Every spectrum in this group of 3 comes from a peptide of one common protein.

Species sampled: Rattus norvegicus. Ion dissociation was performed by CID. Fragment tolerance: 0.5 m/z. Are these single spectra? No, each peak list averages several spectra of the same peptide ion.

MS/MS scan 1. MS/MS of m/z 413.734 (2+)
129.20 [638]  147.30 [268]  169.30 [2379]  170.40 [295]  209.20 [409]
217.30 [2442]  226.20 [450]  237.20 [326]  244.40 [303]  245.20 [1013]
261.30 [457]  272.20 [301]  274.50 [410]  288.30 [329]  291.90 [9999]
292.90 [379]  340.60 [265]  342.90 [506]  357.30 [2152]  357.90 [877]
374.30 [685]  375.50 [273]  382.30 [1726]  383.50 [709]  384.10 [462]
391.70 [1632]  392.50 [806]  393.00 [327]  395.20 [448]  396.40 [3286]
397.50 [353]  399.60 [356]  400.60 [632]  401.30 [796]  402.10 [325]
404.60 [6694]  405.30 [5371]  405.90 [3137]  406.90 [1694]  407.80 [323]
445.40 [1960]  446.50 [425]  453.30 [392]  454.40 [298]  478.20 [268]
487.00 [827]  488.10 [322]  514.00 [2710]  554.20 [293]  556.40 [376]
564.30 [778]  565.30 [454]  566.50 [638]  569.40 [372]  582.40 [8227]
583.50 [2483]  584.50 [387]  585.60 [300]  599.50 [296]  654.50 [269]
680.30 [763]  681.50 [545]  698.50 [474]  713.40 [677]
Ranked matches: {"IMHAINK": "99%"}
Peaks accounted for:
y1-18 129.20
y1 147.30
a2 217.30
b2 245.20
y2 261.30
y5^2 291.90
y3-17 or y6^2 357.30
y3 374.30
b3 382.30
precursor-18^2 404.60
y4 445.40
y4 iso1 446.50
b4 453.30
b5 566.50
y5 582.40
y5 iso1 583.50
y6 713.40

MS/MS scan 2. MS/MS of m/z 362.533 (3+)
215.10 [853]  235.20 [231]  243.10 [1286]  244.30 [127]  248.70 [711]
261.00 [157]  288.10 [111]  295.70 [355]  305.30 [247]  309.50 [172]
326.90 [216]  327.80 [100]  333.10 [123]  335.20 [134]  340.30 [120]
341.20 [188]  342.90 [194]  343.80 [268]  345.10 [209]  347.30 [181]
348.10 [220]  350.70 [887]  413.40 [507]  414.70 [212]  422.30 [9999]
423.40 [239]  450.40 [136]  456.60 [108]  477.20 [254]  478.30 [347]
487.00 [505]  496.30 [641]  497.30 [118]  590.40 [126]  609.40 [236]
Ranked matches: {"IEPHLPSHR": "99%"}
Peaks accounted for:
a2 215.10
b2 243.10
y4^2 248.70
b5^2 295.70
y5^2 305.30
y7^2 422.30
b4 477.20
y8^2 487.00
y4 496.30
y4 iso1 497.30
y5 609.40

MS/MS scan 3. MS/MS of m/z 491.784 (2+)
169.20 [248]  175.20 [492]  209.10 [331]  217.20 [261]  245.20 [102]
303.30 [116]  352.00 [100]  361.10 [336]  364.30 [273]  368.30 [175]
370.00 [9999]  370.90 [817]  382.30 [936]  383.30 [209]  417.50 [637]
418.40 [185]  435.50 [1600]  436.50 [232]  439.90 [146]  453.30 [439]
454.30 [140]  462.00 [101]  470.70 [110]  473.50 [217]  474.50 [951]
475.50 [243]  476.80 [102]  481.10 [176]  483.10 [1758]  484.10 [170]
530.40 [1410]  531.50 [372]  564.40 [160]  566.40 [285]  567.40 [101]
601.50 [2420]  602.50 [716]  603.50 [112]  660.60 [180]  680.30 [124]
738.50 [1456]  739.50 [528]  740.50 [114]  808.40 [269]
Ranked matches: {"IMHAINKR": "99%"}
Peaks accounted for:
y1 175.20
a2 217.20
y2 303.30
b3-18 364.30
y6^2 370.00
b3 382.30
b3 iso1 383.30
y3 417.50
y3 iso1 418.40
y7^2 435.50
b4 453.30
b4 iso1 454.30
precursor-18^2 483.10
y4 530.40
y4 iso1 531.50
b5 566.40
b5 iso1 567.40
y5 601.50
y5 iso1 602.50
y6 738.50
y6 iso1 739.50
b7 808.40

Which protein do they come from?
Dipeptidyl peptidase 4 (Dpp4, P14740).

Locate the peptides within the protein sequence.
IEPHLPSHR (174-182), IMHAINK (591-597), IMHAINKR (591-598).

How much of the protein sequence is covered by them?
The sequence coverage is 17 of 767 residues, equal to 2%.